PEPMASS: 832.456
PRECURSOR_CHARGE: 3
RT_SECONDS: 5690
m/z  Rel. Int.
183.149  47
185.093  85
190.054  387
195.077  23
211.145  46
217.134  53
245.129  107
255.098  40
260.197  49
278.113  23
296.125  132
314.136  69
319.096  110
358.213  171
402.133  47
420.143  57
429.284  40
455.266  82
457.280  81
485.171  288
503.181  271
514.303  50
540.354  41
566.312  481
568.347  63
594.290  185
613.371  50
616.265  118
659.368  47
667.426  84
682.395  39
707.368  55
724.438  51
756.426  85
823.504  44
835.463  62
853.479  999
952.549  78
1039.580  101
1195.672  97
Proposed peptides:
- [+42.0106]-M[+15.9949]ETTLPLPFLVGVSVPPGLNDIK, 90%
Modifications: acetylation on the N-terminus and oxidation on M1
Elemental formula: C115H187N25O34S
Monoisotopic mass: 2494.3393 Da
Matched intensity: 71%
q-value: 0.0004
Measured neutral mass: 2494.346 Da
Annotated peaks:
  183.149 int LP-CO
  190.054 b1
  211.145 int LP
  217.134 int PF-CO
  245.129 int PF
  255.098 b2-CH4SO
  260.197 y2
  319.096 b2
  358.213 int LPF
  402.133 b3-H2O
  420.143 b3
  455.266 int PLPF
  457.280 int PFLV
  503.181 b4-H2O
  514.303 int PFLVG
  568.347 int PLPFL
  594.290 int PPGLND
  613.371 int PFLVGV
  616.265 b5-H2O
  659.368 y6
  756.426 y7
  835.463 y8-H2O
  853.479 y8
  952.549 y9
  1039.580 y10
  1195.672 y12

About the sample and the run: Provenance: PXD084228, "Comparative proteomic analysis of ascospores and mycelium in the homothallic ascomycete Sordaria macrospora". The biological source of the sample is Sordaria macrospora. Sample details: genotype: wild type; medium: SWG medium. The sample was digested using trypsin. The instrument was Q Exactive HF, and the fragmentation method was HCD.